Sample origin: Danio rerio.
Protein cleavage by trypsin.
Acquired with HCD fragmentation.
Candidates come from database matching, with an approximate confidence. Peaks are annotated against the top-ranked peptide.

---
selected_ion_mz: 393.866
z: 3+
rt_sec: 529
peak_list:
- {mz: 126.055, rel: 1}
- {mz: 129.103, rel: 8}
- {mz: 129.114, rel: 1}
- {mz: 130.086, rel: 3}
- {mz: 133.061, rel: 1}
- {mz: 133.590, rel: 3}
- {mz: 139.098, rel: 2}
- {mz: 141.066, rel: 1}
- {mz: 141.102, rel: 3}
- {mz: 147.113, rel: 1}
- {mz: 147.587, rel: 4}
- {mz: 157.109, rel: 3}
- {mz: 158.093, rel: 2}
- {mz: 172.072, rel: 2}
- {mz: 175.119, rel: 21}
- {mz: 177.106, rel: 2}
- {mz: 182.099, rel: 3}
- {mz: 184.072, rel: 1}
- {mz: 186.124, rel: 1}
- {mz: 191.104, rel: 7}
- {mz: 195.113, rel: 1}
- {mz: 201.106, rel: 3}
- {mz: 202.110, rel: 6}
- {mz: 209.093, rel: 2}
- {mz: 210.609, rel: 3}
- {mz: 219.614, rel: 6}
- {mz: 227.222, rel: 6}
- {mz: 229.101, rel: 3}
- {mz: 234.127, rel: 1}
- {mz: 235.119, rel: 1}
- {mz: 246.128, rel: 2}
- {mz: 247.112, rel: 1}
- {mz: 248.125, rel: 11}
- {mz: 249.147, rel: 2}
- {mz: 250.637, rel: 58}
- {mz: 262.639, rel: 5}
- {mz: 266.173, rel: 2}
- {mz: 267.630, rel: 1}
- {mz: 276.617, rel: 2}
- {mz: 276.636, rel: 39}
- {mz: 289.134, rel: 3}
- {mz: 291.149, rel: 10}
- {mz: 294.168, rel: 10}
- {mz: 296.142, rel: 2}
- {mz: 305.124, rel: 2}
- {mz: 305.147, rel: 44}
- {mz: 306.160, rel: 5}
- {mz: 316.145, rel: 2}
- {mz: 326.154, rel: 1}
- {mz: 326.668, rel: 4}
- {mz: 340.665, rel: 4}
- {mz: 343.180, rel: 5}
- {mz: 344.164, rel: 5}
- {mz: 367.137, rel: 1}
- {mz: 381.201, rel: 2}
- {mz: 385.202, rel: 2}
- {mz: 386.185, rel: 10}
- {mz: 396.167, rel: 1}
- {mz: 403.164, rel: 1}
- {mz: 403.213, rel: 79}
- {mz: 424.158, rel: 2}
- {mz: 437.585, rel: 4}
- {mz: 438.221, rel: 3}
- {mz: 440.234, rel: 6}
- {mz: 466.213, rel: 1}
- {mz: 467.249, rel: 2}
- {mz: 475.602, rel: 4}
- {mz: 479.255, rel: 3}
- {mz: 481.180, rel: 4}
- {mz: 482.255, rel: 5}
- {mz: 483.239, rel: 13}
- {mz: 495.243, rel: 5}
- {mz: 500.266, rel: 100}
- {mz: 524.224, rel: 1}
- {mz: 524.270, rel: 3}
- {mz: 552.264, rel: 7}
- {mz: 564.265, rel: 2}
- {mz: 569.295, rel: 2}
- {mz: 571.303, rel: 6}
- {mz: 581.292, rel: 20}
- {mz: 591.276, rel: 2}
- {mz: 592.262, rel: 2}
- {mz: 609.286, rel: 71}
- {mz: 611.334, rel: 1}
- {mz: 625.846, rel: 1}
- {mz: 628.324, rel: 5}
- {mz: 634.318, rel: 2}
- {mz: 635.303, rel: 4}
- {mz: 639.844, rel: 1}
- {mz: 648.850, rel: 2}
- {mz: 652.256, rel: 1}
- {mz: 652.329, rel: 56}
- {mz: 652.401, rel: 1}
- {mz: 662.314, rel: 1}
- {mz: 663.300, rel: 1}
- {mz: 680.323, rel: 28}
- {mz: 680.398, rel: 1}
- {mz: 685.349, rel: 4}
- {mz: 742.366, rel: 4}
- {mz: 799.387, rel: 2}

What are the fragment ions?
129.114: a_1
147.587: b_2 2+
157.109: y_1-H2O
158.093: y_1-NH3
172.072: internal GGG
175.119: y_1
182.099: b_3-H2O 2+
191.104: b_3 2+
195.113: internal PP
201.106: internal PM-CO
202.110: y_3 2+
210.609: b_4-H2O 2+
219.614: b_4 2+
229.101: internal PM
248.125: b_5 2+
250.637: y_4 2+
266.173: a_2
267.630: b_6-H2O 2+
276.636: b_6 2+
289.134: y_2-NH3
294.168: b_2
296.142: b_7-H2O 2+
305.147: b_7 2+
306.160: y_2
326.154: internal PPM
340.665: b_8 2+
343.180: y_7 2+
381.201: b_3
385.202: y_3-H2O
386.185: y_3-NH3
403.213: y_3
438.221: b_4
467.249: a_5
482.255: y_4-H2O
483.239: y_4-NH3
495.243: b_5
500.266: y_4
524.270: a_6
552.264: b_6
571.303: y_5
581.292: a_7
591.276: b_7-H2O
592.262: b_7-NH3
609.286: b_7
628.324: y_6
652.329: a_8
662.314: b_8-H2O
663.300: b_8-NH3
680.323: b_8
685.349: y_7
742.366: y_8
799.387: y_9

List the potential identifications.
  RHSGGGGAPPMR: almost certain